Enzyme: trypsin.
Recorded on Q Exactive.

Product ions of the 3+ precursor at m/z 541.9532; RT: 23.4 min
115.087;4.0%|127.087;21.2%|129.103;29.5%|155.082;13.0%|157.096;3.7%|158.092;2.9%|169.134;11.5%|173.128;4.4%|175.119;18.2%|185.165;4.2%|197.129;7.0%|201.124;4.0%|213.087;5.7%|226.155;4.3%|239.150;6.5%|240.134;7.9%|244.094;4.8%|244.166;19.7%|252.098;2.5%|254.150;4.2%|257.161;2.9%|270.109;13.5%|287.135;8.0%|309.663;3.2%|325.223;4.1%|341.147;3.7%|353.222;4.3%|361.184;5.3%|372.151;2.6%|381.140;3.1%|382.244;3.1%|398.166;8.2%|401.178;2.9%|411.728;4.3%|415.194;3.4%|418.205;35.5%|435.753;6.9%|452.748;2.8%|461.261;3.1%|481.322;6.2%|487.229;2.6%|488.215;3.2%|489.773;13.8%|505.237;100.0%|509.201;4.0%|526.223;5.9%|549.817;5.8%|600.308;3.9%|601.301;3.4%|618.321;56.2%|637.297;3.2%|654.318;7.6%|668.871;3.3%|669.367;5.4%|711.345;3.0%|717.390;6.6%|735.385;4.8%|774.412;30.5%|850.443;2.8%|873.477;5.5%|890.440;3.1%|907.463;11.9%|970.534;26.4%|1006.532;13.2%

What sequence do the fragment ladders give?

The precursor at m/z 541.9532, charge 3+, has a neutral mass of 1622.838 Da.

y-ion series, C-terminus onward, starting at 19.018 (water plus a proton):
y1 175.119: +156.101 = R
y? 361.184: +186.065 = a gap, perhaps W, or A + D, or E + G
y? 418.205: +57.021 = G
y? 505.237: +87.032 = S
y? 618.321: +113.084 = L/I
y? 717.390: +99.069 = V
y? 774.412: +57.022 = G
y? 873.477: +99.065 = V
y? 970.534: +97.057 = P
Final y -> MH+: 653.31 = unidentified residues

Take a proton (1.007) as the start and read the b series from the N-terminus:
b2 155.082: +154.075 = a gap, perhaps G + P
b3 270.109: +115.027 = D
b4 398.166: +128.057 = Q
b5 526.223: +128.057 = Q
b6 654.318: +128.095 = K
b8 850.443: +196.125 = a gap, perhaps P + V
b9 907.463: +57.020 = G
b10 1006.532: +99.069 = V

Together the steps give [gap 154.075]DQQKPVGVLSG[gap 186.065]R, with each open stretch written as its mass. Each L may be isoleucine.

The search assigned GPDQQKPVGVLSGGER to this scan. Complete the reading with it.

- GP: calculated 154.074, observed 154.075
- GE: calculated 186.064, observed 186.065
The whole peptide comes to 1622.838 Da, against 1622.838 measured.

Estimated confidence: 0.99
Ion assignments: 127.087 (a2); 129.103 (internal VG-CO); 155.082 (b2); 157.096 (internal VG); 158.092 (y1-NH3); 169.134 (internal PV-CO); 173.128 (internal LS-CO); 175.119 (y1); 197.129 (internal PV); 201.124 (internal LS); 213.087 (internal PD); 226.155 (internal KP); 244.094 (internal DQ); 252.098 (b3-H2O); 254.150 (internal PVG); 257.161 (internal QK); 270.109 (b3); 287.135 (y2-NH3); 309.663 (y6(2+)); 325.223 (internal KPV); 341.147 (internal PDQ); 353.222 (internal PVGV); 361.184 (y3); 372.151 (internal DQQ); 381.140 (b4-NH3); 382.244 (internal KPVG); 398.166 (b4); 401.178 (y4-NH3); 418.205 (y4); 487.229 (y5-H2O); 488.215 (y5-NH3); 505.237 (y5); 509.201 (b5-NH3); 526.223 (b5); 549.817 (y11(2+)); 600.308 (y6-H2O); 618.321 (y6); 637.297 (b6-NH3); 654.318 (b6); 668.871 (y13-H2O(2+)); 669.367 (y13-NH3(2+)); 717.390 (y7); 735.385 (y14(2+)); 774.412 (y8); 850.443 (b8); 873.477 (y9); 890.440 (b9-NH3); 907.463 (b9); 970.534 (y10); 1006.532 (b10)